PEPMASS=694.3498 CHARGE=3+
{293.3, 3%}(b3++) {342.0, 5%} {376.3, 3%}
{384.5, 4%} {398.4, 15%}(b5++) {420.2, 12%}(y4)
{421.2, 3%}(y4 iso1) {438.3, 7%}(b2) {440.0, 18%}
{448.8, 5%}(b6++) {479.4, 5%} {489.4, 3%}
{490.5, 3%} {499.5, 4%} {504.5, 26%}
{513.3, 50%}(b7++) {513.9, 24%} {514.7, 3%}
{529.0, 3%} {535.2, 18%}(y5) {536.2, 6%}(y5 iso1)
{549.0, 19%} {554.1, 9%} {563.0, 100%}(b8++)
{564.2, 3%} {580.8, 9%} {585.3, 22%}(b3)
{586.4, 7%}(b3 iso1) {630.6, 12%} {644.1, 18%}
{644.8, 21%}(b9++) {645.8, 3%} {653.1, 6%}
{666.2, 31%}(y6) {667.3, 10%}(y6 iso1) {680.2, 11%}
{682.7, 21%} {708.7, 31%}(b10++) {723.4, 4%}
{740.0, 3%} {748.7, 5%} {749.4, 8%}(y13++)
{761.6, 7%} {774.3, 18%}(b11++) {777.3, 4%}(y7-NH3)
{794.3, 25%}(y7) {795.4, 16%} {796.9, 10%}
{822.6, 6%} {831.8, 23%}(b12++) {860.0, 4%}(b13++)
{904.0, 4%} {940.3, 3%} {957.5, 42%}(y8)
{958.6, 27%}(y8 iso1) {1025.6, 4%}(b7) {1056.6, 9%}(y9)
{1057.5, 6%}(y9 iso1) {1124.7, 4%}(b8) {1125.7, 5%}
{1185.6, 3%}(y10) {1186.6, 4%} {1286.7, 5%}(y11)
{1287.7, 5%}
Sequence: [TMT6plex]-AHFPLTEVYQMDGSTR - 0.99
Molecular formula: C89[13C]4H142N23[15N]O28S; Calculated mass: 2080.0251 Da; Bonds covered: 11 of 15; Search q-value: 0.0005; From protein: CAAX prenyl protease (PAPYR_438, A0ABQ8UZI0); Cleavage: one end was not made by the enzyme; Stretches of unproven order: A1-H2, P4-L5, S14-R16

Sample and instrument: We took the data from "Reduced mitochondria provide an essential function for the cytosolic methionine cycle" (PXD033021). Species: Paratrimastix pyriformis. Sample details: material: cells; tmt channels: differential centrifugation subcellular fractions (LOPIT). Enzymatic digestion was performed using trypsin. Fragmentation by CID; spectra measured on Orbitrap Fusion. Fragment m/z values are accurate only to about 0.5.